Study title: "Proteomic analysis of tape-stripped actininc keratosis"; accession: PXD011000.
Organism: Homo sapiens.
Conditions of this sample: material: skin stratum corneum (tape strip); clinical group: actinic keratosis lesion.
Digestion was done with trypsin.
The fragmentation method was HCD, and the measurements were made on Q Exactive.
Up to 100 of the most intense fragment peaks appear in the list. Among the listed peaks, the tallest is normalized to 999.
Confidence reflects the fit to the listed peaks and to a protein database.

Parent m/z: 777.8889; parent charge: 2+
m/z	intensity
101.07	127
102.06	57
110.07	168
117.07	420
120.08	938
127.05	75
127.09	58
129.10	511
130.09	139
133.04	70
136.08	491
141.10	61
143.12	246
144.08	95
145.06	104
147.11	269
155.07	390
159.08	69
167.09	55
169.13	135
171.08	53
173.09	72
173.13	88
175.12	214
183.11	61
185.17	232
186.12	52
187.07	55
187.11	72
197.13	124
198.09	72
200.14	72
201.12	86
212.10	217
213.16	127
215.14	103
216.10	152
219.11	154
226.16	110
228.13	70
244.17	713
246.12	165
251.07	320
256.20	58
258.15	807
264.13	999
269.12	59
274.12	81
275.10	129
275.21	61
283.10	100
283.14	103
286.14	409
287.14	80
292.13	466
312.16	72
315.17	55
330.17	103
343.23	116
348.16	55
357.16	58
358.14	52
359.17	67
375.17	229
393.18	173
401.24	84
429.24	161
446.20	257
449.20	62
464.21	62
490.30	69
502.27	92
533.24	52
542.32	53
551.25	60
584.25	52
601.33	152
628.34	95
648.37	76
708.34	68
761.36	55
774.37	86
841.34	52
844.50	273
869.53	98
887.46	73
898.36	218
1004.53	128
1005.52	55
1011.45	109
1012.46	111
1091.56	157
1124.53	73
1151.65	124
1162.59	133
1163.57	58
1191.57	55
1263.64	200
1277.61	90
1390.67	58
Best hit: [Carbamidomethyl]-SFTASC[Carbamidomethyl]PVSAFVPK
Certainty: good
Mods: carbamidomethylation on the N-terminus and carbamidomethylation on C6
Calculated mass: 1553.7548 Da
Precursor error: +5.4 ppm
Share of listed intensity explained: 50%
Bond coverage: 11 of 13
Species: Homo sapiens
Order taken from the database: P7-V8, S9-A10
Matched peaks:
* 117.07 = a1
* 120.08 = imm(F)
* 129.10 = y1-H2O
* 130.09 = y1-NH3
* 133.04 = imm(C(cam))
* 145.06 = b1
* 147.11 = y1
* 226.16 = y2-H2O
* 244.17 = y2
* 258.15 = int VSA
* 264.13 = a2
* 274.12 = b2-H2O
* 292.13 = b2
* 343.23 = y3
* 357.16 = int C[Carbamidomethyl]PV
* 375.17 = b3-H2O
* 393.18 = b3
* 446.20 = b4-H2O
* 464.21 = b4
* 490.30 = y4
* 533.24 = b5-H2O
* 551.25 = b5
* 601.33 = int PVSAFV
* 648.37 = y6
* 844.50 = y8
* 1004.53 = y9
* 1091.56 = y10
* 1162.59 = y11
* 1263.64 = y12